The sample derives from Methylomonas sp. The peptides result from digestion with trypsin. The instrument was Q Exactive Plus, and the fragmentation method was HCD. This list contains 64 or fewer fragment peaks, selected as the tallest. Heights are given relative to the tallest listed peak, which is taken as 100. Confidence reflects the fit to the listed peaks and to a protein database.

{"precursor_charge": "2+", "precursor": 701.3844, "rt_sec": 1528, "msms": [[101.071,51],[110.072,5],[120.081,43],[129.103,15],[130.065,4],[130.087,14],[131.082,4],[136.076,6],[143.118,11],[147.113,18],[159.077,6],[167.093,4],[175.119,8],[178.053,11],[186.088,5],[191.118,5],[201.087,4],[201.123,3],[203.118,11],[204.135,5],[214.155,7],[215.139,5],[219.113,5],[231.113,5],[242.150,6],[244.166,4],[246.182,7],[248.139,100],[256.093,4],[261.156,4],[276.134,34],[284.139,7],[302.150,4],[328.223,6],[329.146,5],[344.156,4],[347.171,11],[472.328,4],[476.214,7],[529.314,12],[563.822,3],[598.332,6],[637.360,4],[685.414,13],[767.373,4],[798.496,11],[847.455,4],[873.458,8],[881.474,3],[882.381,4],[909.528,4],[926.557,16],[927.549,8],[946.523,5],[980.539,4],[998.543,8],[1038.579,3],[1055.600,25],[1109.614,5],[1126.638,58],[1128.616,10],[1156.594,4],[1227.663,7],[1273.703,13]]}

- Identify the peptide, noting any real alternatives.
  (+57.02)-AFAEQIRPWVK
Probability: 85%

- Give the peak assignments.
  101.071: a1+
120.081: immonium F
129.103: y1-H2O+
130.087: y1-NH3+
147.113: y1+
191.118: FA-CO internal
201.087: AE internal
214.155: QI-CO internal
219.113: FA internal
242.150: QI internal
246.182: y2+
248.139: a2+
276.134: b2+
284.139: PW internal
329.146: AEQ internal
347.171: b3+
476.214: b4+
529.314: y4+
563.822: y9++
637.360: y10++
685.414: y5+
798.496: y6+
873.458: b7+
909.528: y7-NH3+
926.557: y7+
1038.579: y8-NH3+
1055.600: y8+
1109.614: y9-NH3+
1126.638: y9+
1156.594: b9+
1273.703: y10+

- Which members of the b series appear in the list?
  b2, b3, b4, b7 and b9.